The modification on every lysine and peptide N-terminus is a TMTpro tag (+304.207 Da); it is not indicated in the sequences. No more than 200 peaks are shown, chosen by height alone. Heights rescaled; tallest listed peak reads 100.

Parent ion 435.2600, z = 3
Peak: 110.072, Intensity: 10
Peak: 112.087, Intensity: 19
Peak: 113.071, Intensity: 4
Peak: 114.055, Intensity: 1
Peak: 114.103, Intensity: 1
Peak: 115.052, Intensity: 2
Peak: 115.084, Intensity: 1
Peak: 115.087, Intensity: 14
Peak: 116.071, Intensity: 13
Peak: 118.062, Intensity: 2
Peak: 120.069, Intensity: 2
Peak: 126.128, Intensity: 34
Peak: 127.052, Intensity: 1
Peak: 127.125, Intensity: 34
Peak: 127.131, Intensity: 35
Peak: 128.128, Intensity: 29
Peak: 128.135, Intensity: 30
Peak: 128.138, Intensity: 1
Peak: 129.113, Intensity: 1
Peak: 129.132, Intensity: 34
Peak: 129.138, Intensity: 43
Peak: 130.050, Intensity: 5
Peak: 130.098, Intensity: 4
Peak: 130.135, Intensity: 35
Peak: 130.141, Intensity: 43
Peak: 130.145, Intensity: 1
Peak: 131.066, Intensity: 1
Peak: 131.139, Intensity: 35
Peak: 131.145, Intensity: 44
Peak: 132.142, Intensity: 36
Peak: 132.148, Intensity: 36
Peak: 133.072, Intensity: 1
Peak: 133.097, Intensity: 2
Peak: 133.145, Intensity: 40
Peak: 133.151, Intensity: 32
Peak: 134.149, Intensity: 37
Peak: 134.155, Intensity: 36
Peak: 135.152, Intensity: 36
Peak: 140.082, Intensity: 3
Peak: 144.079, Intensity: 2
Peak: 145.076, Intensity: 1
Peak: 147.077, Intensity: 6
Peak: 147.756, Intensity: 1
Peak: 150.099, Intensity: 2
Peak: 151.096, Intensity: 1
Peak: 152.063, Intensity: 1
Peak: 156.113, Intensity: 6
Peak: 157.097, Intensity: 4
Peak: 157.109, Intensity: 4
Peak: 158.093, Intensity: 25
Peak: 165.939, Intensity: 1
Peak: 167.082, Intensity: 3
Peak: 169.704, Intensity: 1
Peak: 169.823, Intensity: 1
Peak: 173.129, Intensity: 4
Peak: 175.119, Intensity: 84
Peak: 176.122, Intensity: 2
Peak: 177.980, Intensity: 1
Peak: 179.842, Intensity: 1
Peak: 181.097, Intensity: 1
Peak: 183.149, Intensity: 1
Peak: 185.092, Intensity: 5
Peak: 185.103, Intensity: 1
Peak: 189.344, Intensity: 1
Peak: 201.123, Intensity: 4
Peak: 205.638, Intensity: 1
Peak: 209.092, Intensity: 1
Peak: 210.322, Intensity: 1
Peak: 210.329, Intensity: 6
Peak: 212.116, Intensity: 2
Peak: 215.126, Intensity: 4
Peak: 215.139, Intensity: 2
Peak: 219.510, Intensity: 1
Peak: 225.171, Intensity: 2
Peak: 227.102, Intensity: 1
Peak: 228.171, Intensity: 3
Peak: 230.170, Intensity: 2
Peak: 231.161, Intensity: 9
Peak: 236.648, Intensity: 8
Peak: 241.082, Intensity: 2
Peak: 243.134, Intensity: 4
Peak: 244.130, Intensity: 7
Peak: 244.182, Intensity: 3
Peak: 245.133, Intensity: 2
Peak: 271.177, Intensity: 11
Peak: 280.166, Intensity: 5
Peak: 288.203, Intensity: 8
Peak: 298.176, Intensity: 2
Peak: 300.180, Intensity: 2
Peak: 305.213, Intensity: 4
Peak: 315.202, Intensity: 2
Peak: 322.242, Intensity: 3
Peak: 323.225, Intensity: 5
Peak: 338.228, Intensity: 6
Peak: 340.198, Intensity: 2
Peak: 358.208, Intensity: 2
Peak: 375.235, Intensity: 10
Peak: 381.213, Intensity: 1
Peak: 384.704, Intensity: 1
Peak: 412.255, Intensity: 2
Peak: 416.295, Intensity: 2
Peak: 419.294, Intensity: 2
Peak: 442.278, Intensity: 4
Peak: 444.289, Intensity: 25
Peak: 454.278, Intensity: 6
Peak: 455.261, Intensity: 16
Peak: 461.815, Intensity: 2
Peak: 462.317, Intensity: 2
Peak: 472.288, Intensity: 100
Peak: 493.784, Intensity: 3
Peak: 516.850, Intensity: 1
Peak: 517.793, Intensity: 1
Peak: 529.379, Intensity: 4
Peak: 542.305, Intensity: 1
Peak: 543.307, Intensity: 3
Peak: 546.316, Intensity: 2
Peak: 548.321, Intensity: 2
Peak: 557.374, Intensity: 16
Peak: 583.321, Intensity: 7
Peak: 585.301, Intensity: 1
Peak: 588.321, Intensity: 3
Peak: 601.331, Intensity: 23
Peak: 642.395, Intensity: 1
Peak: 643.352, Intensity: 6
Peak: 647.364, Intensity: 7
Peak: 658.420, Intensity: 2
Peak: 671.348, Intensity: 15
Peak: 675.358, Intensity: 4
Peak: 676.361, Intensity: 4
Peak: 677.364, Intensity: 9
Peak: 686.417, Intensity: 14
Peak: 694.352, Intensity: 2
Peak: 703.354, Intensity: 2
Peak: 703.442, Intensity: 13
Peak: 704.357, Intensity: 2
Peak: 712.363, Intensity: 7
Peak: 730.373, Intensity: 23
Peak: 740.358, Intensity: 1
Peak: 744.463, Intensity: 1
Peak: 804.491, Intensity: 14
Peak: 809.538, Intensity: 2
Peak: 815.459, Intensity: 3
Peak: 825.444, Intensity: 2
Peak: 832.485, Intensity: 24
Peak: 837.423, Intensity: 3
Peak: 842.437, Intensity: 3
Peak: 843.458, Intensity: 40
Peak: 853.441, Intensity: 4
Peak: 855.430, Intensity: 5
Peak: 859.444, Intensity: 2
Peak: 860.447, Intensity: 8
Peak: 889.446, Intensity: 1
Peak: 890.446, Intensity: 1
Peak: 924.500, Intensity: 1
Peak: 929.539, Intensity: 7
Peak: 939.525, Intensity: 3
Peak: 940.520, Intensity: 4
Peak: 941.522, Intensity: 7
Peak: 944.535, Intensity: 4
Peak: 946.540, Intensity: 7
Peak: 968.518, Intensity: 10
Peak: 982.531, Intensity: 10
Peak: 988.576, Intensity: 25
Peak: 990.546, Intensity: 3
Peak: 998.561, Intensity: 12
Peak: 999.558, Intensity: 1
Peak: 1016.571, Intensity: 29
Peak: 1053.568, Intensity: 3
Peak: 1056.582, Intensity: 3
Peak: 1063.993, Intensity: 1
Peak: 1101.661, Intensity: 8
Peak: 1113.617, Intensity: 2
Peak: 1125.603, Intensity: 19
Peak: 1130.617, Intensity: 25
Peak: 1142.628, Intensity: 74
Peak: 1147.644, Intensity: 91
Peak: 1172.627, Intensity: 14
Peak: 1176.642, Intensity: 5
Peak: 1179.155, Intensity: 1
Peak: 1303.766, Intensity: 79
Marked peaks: 112.087 Imm-R-NH3, 126.128 reporter ion, 127.125 reporter ion, 127.131 reporter ion, 128.128 reporter ion, 128.135 reporter ion, 128.138 reporter ion, 129.113 Imm-R, 129.132 reporter ion, 129.138 reporter ion, 130.135 reporter ion, 130.141 reporter ion, 130.145 reporter ion, 131.139 reporter ion, 131.145 reporter ion, 132.142 reporter ion, 132.148 reporter ion, 133.145 reporter ion, 133.151 reporter ion, 134.149 reporter ion, 134.155 reporter ion, 135.152 reporter ion, 157.097 int. PS-CO, 157.109 y1-H2O, 158.093 y1-NH3, 167.082 int. PS-H2O, 173.129 int. SL-CO, 175.119 y1, 176.122 y1 M+1, 185.092 int. PS, 201.123 int. SL, 209.092 int. EP-H2O, 215.139 int. LE-CO, 227.102 int. EP, 231.161 b1^2, 236.648 y4^2, 243.134 int. LE, 244.130 y6^3, 271.177 y2-NH3, 280.166 int. PSL-H2O, 288.203 y2, 298.176 int. PSL, 305.213 tag ion, 358.208 y3-NH3, 375.235 y3, 454.278 y4-H2O, 455.261 y4-NH3, 472.288 y4, 557.374 b2-NH3, 583.321 y5-H2O, 601.331 y5, 686.417 b3-NH3, 703.442 b3, 712.363 y6-H2O, 730.373 y6, 804.491 a4, 815.459 b4-NH3, 825.444 y7-H2O, 832.485 b4, 843.458 y7, 929.539 b5, 988.576 a6, 998.561 b6-H2O, 999.558 b6-H2O M+1, 1016.571 b6, 1303.766 prec
Proposed peptides:
* RLEEPSLR - high
Modifications: only the fixed ones | Share of listed intensity explained: 70% | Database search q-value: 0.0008 | Protein match: Dynamin-1-like protein (DNM1L, O00429) | Protein positions: 423-430 | Species: Homo sapiens | Order not fixed by the main ion series: none

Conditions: Sample from Homo sapiens. Enzymatic digestion was performed using trypsin. Which instrument? Q Exactive HF-X. Fragments with a clear isotope pattern were recalculated as singly charged ions.